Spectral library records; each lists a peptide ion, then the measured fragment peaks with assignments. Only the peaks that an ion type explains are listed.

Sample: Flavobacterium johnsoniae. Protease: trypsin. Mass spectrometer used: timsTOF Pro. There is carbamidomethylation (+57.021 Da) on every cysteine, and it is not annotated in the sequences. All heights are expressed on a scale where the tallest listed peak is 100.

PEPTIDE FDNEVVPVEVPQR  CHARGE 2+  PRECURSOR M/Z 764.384
#1 343.1610 <2> int NEV
#2 359.1200 <2> int DNE
#3 377.1460 <2> b3
#4 400.2300 <4> y3
#5 458.1860 <4> int DNEV
#6 478.1910 <5> a4
#7 489.1640 <2> b4-NH3
#8 499.2950 <6> y4
#9 506.1910 <19> b4
#10 577.2630 <11> a5
#11 587.2440 <3> b5-H2O
#12 588.2310 <7> b5-NH3
#13 605.2550 <27> b5
#14 628.3370 <2> y5
#15 676.3310 <5> a6
#16 687.2950 <12> b6-NH3
#17 704.3240 <18> b6
#18 824.4610 <100> y7
#19 906.5110 <2> y8-NH3
#20 923.5350 <43> y8
#21 1022.5980 <6> y9
Reliability: 0.90

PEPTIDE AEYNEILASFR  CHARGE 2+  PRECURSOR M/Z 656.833
#1 278.1140 <10> int YN
#2 322.1920 <15> y2
#3 364.1460 <15> b3
#4 409.2200 <16> y3
#5 478.1980 <9> b4
#6 480.2560 <37> y4
#7 548.2680 <6> y9-NH3++
#8 589.2310 <6> b5-H2O
#9 590.2170 <9> b5-NH3
#10 593.3420 <100> y5
#11 706.4310 <66> y6
#12 835.4630 <55> y7
#13 949.5140 <50> y8
#14 1112.5800 <31> y9
Reliability: 0.99